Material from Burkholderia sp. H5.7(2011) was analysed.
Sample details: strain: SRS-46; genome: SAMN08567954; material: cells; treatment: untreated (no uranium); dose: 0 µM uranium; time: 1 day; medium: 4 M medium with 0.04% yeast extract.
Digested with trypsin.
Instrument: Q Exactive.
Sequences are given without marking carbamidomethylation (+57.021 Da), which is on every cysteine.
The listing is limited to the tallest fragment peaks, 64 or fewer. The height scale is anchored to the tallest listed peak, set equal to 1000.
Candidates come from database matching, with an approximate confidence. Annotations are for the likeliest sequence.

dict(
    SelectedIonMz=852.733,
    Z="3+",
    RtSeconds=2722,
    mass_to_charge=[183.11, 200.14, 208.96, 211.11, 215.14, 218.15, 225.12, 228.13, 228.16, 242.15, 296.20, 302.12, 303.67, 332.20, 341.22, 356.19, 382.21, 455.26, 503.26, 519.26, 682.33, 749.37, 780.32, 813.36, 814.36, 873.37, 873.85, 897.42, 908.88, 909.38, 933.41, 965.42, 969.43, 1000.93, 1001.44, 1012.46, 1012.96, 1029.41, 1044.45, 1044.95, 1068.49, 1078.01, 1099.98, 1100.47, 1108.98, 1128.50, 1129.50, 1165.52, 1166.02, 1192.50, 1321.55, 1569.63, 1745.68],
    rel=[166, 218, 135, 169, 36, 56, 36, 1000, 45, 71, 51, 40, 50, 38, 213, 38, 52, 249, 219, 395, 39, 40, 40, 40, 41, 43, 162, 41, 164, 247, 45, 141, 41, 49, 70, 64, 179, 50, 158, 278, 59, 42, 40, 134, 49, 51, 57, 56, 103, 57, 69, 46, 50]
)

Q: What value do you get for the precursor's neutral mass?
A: Using (m/z − 1.00728) × 3, the mass is 2555.177 Da.

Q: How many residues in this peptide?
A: 23 residues in total.

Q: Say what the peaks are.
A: 218.15 (y_2), 519.26 (y_5), 682.33 (y_6), 813.36 (y_7), 1192.50 (y_10), 1321.55 (y_11), 780.32 (y_13^2), 873.37 (y_15^2), 908.88 (y_16^2), 965.42 (y_17^2), 1000.93 (y_18^2), 1044.45 (y_19^2), 228.13 (b_2), 341.22 (b_3), 455.26 (y_5-CH4SO), 749.37 (y_7-CH4SO), 1128.50 (y_10-CH4SO), 1012.46 (y_19-CH4SO^2), 1099.98 (y_20-NH3^2), 211.11 (b_2-NH3), 200.14 (a_2), 242.15 (LQ internal), 302.12 (PGM[+15.9949] internal), 356.19 (NLQ internal), 814.36 (y_7 13C), 909.38 (y_16^2 13C), 1044.95 (y_19^2 13C), 1129.50 (y_10-CH4SO 13C)

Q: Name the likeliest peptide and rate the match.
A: LNLQSAIAGETHEYTDMYPGM[+15.9949]AK (0.90); else LNLQSAIAGETHEYTDM[+15.9949]YPGMAK (0.10)
Positional isomers that this scan does not fully resolve.

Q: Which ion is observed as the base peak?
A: m/z 228.13 is due to b_2, that is, the first 2 residues (LN), charge 1+.

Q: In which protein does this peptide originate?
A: Rubrerythrin (BGV66_16430, A0A108NGF1, Burkholderia ubonensis), residues 81 to 103.

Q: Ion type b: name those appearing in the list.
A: b2 and b3.